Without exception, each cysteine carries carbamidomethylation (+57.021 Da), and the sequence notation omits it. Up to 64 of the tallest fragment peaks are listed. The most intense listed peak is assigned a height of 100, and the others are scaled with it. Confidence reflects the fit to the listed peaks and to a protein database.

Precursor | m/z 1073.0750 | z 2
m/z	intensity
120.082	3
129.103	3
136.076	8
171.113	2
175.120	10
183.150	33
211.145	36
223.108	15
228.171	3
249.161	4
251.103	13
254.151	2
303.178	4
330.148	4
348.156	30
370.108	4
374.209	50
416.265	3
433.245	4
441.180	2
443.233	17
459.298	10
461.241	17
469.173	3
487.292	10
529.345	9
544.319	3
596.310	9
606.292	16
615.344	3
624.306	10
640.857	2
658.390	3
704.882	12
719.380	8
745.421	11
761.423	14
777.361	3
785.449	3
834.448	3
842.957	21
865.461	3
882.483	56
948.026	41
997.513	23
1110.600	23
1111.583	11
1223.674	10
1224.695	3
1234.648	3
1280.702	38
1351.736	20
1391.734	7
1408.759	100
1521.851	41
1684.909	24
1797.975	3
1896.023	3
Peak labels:
1408.759 → y13
882.483 → y7
374.209 → YPI internal
1521.851 → y14
948.026 → y17++
1280.702 → y11
211.145 → PI internal
183.150 → PI-CO internal
348.156 → b3
1684.909 → y15
997.513 → y8
1110.600 → y9
842.957 → y15++
1351.736 → y12
443.233 → b4-H2O
461.241 → b4
606.292 → b5-H2O
223.108 → a2
761.423 → y14++
251.103 → b2
704.882 → y13++
745.421 → y6
175.120 → y1
1223.674 → y10
624.306 → b5
487.292 → PIYI internal
596.310 → a5
529.345 → y4
719.380 → b6-H2O
136.076 → imm Y
1391.734 → y13-NH3
433.245 → a4
303.178 → y2
330.148 → b3-H2O
469.173 → DHSE internal
416.265 → y3
544.319 → PIYIG internal
658.390 → y5
1797.975 → y16
834.448 → y15-NH3++
640.857 → y11++
171.113 → IG internal
Sequence: SYPIYIGAGLLDHSELLQR
Match confidence: 99%
Calculated monoisotopic mass: 2144.1266 Da
Explained intensity: 92%
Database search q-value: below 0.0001
Observed mass: 2144.135 Da

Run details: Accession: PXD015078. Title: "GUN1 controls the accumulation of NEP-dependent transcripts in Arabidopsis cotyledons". The sample was taken from Arabidopsis thaliana. Recorded for this sample: strain: Col-0; genotype: wild type; material: seedlings (cotyledons); treatment: none (no lincomycin); time: 6 days after sowing; extract: soluble protein fraction. Protein digestion was performed with trypsin. MS used: Q Exactive.